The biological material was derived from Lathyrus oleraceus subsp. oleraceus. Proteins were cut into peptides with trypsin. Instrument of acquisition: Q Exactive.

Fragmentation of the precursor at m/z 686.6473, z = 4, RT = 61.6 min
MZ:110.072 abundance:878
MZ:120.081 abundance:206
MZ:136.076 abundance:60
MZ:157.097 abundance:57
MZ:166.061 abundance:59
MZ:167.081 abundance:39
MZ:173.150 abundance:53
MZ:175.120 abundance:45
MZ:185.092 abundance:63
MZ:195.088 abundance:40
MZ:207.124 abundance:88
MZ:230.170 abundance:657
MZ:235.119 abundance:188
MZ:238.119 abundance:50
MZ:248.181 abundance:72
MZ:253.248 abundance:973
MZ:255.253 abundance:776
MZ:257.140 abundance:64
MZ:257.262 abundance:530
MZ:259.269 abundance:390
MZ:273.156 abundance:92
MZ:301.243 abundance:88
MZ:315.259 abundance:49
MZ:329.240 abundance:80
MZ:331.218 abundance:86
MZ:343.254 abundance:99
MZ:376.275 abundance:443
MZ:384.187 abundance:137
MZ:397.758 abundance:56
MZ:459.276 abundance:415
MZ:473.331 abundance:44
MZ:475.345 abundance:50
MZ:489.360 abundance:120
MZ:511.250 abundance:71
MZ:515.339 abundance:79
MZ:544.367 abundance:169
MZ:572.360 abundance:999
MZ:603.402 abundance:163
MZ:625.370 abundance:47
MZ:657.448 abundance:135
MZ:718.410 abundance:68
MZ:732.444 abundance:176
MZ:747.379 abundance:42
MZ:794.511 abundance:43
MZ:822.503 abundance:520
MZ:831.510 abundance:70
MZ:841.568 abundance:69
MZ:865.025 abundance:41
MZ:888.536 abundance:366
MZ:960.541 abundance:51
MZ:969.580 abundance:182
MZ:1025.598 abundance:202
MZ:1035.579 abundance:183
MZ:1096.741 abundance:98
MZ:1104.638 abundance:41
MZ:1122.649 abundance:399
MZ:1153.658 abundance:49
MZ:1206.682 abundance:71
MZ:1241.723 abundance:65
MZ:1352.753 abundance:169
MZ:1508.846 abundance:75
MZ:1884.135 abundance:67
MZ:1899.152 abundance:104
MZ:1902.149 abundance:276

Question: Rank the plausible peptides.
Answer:
1) (tmt)-TQLIHFPSAQVGLPHGVENIK(tmt), 99%

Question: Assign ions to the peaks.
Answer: imm H at 110.07, imm F at 120.08, VG internal at 157.10, PS-H2O internal at 167.08, PS internal at 185.09, HG internal at 195.09, PH-CO internal at 207.12, tag ion at 230.17, PH internal at 235.12, b1 at 331.22, y1 at 376.28, PSAQ internal at 384.19, b2 at 459.28, y2 at 489.36, a3 at 544.37, b3 at 572.36, y3 at 603.40, y4 at 732.44, a5 at 794.51, b5 at 822.50, y5 at 831.51, y6 at 888.54, b6 at 969.58, y7 at 1025.60, y8-H2O at 1104.64, y8 at 1122.65, b8 at 1153.66, b9-H2O at 1206.68, b10 at 1352.75, b12 at 1508.85
Looks chimeric with: (tmt)-VNQFIEVRPGIVVK(tmt) [z=3] - y2 at 475.35, b4 at 718.41, y6 at 841.57, b6 at 960.54, y8 at 1096.74